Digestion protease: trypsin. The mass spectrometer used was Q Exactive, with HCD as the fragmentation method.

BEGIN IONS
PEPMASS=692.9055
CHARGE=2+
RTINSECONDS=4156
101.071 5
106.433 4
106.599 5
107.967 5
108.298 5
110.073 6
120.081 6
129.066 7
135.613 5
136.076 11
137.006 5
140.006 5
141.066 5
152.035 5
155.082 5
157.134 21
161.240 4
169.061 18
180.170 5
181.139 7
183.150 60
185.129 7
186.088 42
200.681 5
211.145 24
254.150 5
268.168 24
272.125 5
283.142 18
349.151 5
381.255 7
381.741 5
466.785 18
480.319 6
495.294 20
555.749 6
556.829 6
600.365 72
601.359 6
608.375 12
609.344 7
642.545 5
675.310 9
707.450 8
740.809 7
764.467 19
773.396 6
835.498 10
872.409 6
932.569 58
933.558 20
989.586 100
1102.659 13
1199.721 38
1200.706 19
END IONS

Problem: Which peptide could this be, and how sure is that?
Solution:
1) GQPLGPAGVQVSLR[+6.0201], probability 99%

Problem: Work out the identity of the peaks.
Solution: 181.139 = y1, 381.255 = y3, 480.319 = y4, 608.375 = y5, 707.450 = y6, 764.467 = y7, 835.498 = y8, 932.569 = y9, 466.785 = y9^2+, 989.586 = y10, 495.294 = y10^2+, 1102.659 = y11, 1199.721 = y12, 600.365 = y12^2+, 186.088 = b2, 283.142 = b3, 169.061 = b2-17, 129.066 = int. AG, 155.082 = int. GP, 183.150 = int. PL-28, 211.145 = int. PL, 268.168 = int. PLG, 101.071 = Imm-Q

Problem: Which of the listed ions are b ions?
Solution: b2 and b3.

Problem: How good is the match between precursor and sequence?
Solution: The m/z should be 692.9038 in theory, so the error is +2.5 ppm.